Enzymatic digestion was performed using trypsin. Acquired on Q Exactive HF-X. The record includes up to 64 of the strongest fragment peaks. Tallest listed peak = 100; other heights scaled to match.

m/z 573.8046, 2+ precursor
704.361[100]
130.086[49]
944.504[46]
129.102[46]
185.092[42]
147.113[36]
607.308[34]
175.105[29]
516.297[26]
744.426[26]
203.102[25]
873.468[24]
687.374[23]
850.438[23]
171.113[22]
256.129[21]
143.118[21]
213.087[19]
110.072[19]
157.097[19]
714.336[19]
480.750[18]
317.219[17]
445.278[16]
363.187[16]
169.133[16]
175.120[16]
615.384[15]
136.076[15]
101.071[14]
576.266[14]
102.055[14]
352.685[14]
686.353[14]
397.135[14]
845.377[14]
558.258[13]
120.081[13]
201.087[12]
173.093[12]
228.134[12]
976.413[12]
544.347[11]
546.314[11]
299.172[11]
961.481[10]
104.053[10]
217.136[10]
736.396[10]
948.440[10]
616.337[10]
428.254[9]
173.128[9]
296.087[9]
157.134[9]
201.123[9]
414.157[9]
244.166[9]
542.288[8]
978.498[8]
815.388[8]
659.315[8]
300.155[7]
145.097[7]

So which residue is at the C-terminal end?
K (lysine).

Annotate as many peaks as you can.
immonium Q 101.071; immonium E 102.055; y1-H2O 129.102; y1-NH3 130.086; y1 147.113; b2-H2O 185.092; b2 203.102; b3-H2O 256.129; internal-AVQ 299.172; internal-EAV 300.155; y3 317.219; y4-NH3 428.254; y4 445.278; y5 544.347; y6 615.384; y7 744.426; y8 873.468; y9 944.504

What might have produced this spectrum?
TTAEEAVQGIK
P(correct): 99%

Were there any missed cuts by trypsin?
No.

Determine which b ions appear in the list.
b2.

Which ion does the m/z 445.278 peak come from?
m/z 445.278 is due to y4, that is, the last 4 residues (QGIK), charge 1+.